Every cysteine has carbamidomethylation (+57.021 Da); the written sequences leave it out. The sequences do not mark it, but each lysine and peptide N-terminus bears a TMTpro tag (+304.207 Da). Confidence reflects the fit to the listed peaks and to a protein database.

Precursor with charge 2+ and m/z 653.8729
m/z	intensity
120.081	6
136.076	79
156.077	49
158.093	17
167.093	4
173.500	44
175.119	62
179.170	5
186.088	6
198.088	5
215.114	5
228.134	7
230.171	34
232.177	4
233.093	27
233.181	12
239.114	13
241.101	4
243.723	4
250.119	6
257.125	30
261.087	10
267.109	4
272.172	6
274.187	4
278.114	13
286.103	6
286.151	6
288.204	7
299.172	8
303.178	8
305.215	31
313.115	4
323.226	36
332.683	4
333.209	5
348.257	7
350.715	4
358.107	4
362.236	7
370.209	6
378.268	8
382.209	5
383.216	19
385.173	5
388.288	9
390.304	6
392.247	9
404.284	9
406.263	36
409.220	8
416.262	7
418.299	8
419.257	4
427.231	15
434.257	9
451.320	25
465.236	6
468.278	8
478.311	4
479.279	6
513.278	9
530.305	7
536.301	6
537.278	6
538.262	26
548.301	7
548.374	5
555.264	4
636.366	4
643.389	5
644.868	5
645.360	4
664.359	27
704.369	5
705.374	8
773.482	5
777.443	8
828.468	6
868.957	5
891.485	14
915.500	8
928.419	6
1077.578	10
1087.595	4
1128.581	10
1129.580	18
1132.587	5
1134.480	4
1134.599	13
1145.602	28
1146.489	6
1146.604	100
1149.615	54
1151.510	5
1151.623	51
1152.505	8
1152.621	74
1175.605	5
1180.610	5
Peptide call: SSGQLNLAGR - confident
Modified residues: only the fixed ones | Formula: C48[13C]7H96N16[15N]2O18 | Calculated mass: 1305.7326 Da | Share of listed intensity explained: 18% | Backbone bonds with an ion: 8 of 9 | Precursor neutral mass: 1305.731 Da
Assignments: 158.093 y1-NH3; 175.119 y1; 215.114 y2-NH3; 286.151 y3-NH3; 303.178 y3; 305.215 whole tag; 392.247 b1; 416.262 y4; 479.279 b2; 513.278 y5-NH3; 530.305 y5; 536.301 b3; 636.366 a4; 643.389 y6; 644.868 p-H2O^2; 645.360 p-NH3^2; 664.359 b4; 777.443 b5; 828.468 y8; 891.485 b6; 915.500 y9

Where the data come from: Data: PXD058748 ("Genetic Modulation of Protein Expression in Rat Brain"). Organism(s): Rattus norvegicus. Conditions of this sample: material: whole brain. Proteins were proteolysed with trypsin. Mass spectrometer: Orbitrap Fusion. Fragmentation method: HCD.